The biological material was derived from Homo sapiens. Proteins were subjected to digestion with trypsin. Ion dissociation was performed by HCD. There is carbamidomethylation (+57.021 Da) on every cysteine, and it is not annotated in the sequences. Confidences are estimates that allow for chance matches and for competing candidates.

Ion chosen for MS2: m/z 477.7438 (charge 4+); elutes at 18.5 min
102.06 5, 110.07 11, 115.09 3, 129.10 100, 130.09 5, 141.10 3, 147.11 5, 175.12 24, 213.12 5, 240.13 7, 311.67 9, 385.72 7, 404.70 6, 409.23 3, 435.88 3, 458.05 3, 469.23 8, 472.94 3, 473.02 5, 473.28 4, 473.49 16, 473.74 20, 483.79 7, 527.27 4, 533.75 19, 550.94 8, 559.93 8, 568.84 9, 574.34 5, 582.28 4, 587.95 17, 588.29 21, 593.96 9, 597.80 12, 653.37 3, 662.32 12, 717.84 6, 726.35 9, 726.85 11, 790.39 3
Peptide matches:
1. KEAKQEKEEADRYQR | 0.99
Chemical formula: C79H130N26O29; Calculated mass: 1906.9497 Da; Share of listed intensity explained: 44%; Precursor neutral mass: 1906.946 Da; Order taken from the database: A10-D11, R12-Q14
Peaks accounted for:
* 102.06 = E immonium
* 175.12 = y1
* 240.13 = b2-H2O
* 311.67 = y4²⁺
* 404.70 = y6²⁺
* 469.23 = y7²⁺
* 473.49 = p-NH3⁴⁺
* 473.74 = p-NH3⁴⁺ isotope
* 527.27 = y12³⁺
* 533.75 = y8²⁺
* 550.94 = y13³⁺
* 593.96 = y14³⁺
* 597.80 = y9²⁺
* 662.32 = y10²⁺
* 717.84 = y11-NH3²⁺
* 726.35 = y11²⁺
* 726.85 = y11²⁺ isotope
* 790.39 = y12²⁺